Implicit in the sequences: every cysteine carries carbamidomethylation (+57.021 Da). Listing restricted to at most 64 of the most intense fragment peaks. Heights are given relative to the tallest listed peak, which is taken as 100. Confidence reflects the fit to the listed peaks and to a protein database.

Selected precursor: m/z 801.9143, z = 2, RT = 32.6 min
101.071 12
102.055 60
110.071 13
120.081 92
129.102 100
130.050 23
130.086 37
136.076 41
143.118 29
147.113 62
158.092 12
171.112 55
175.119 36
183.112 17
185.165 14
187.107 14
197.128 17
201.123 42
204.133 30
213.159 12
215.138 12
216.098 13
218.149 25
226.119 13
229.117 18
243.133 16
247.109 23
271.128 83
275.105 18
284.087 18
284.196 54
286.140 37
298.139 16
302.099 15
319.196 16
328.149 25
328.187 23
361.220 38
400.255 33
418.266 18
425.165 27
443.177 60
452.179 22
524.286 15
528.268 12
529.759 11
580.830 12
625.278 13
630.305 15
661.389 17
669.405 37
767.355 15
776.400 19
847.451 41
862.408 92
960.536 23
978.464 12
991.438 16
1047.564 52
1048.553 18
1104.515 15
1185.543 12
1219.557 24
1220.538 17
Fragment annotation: 147.113: y_1 +K | 218.149: y_2 +A | 319.196: y_3 +T | 418.266: y_4 +V | 661.389: y_6 +KD | 847.451: y_8 +AD | 960.536: y_9 +L | 1047.564: y_10 +S | 524.286: y_10 2+ | 580.830: y_11 2+ +L | 271.128: b_2 +(ac)-LD | 328.149: b_3 +G | 443.177: b_4 +D | 129.102: y_1-H2O | 130.086: y_1-NH3 | 201.123: y_2-NH3 | 400.255: y_4-H2O | 425.165: b_4-H2O | 625.278: b_6-H2O | 243.133: a_2 | 286.140: int GDL
Proposed sequence: (ac)-LDGDLSLADKDVTAK
Confidence: confident
Matched intensity: 41%
Bond coverage: 11 of 14
Protein: Protein AHNAK2 (AHNAK2, Q8IVF2)
Organism: Homo sapiens
Order taken from the database: L1-D2, A8-D9, K10-D11
Another precursor seems to contribute: AVLVDLEPGTMDSVR, 2+, precursor 801.41. Ions: 171.112: b_2 | 175.119: y_1 | 284.196: b_3 | 361.220: y_3 | 862.408: y_8 | 1219.557: y_11

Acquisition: This one is from Homo sapiens. Sample conditions: run type: fraction series; material: post-mortem brain tissue; clinical group: dementia; fraction: ERLIC fraction 12. The peptide ions were fragmented by HCD.